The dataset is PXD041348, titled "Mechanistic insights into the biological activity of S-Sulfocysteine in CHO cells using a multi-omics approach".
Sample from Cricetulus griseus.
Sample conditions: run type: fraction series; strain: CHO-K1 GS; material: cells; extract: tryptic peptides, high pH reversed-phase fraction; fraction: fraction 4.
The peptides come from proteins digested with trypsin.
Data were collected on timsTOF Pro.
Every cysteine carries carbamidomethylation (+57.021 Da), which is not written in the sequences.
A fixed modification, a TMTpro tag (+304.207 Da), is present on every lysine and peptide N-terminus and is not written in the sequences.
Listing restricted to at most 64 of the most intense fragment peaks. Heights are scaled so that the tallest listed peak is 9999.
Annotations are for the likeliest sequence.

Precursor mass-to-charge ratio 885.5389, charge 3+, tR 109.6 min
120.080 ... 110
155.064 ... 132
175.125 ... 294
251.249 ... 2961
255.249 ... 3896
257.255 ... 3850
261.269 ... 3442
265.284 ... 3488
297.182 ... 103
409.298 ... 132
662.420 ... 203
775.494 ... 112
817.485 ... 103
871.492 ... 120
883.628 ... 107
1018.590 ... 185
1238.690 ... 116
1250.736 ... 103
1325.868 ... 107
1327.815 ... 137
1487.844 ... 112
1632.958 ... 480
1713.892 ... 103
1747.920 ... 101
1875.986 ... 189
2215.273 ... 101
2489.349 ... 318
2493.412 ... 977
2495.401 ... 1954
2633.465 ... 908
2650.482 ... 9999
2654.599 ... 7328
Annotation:
immonium F	120.080
y2	883.628
b6	1327.815
y7	1487.844
prec	2654.599
Proposed peptide: KAVLFCLSEDKK (highly likely, 90%)
Mods: only the fixed ones; Monoisotopic mass: 2653.5983 Da; Error: -1.3 ppm; Bonds covered: 3 of 11; Source protein: Cofilin 1, non-muscle (Cfl1, A0A8C2MXJ7); Location: 35-46; Species: Cricetulus griseus; Observed mass: 2653.595 Da
Likely also present: MILIQDGSQNTNVDKPLR (3+, m/z 884.17): b3 662.420, b6 1018.590, y13 1747.920, y14 1875.986